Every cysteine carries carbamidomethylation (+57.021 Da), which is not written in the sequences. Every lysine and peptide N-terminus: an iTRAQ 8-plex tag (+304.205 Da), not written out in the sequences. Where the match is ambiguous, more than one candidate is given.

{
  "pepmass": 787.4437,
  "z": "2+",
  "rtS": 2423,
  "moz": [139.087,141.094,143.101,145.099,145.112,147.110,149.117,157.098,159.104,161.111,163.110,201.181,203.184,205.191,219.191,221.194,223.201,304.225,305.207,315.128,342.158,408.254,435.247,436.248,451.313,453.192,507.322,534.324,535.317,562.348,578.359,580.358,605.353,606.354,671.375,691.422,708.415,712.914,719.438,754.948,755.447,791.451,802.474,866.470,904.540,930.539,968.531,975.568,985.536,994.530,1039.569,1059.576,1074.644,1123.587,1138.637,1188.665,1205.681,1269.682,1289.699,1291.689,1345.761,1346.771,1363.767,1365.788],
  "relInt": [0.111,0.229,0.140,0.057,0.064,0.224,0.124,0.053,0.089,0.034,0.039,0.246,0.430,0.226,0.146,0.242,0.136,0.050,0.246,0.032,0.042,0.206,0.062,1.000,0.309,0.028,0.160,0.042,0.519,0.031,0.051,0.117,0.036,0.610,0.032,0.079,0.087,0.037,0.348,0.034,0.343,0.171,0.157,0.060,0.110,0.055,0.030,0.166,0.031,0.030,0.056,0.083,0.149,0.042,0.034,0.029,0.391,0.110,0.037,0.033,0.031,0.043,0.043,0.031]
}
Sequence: MVALM(ox)QEK (confidence 0.99)
Chemical formula: C54[13C]14H120N16[15N]2O19S2
Calculated mass: 1572.8829 Da
Backbone bonds with an ion: 7 of 7
Labelled peaks: 451.313 [y1+], 580.358 [y2+], 708.415 [y3+], 968.531 [y5+], 1039.569 [y6+], 1138.637 [y7+], 436.248 [b1+], 535.317 [b2+], 606.354 [b3+], 719.438 [b4+], 866.470 [b5+], 994.530 [b6+], 562.348 [y2-H2O+], 791.451 [y4-CH4SO+], 904.540 [y5-CH4SO+], 975.568 [y6-CH4SO+], 1074.644 [y7-CH4SO+], 802.474 [b5-CH4SO+], 1059.576 [b7-CH4SO+], 408.254 [a1+], 507.322 [a2+], 578.359 [a3+], 755.447 [precursor-CH4SO++]

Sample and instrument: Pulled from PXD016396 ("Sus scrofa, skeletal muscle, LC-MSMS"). The sample originates from Sus scrofa domesticus. Conditions of this sample: run type: fraction series; strain: Duroc x Landrace x Large White crossbred; material: longissimus dorsi skeletal muscle; multiplexed diets: control (1.31% lysine), lysine deficiency (0.83% lysine), lysine rescue, pooled reference; fraction: 14. Protease: trypsin. For these measurements the instrument was Orbitrap Fusion and fragmentation was done by HCD.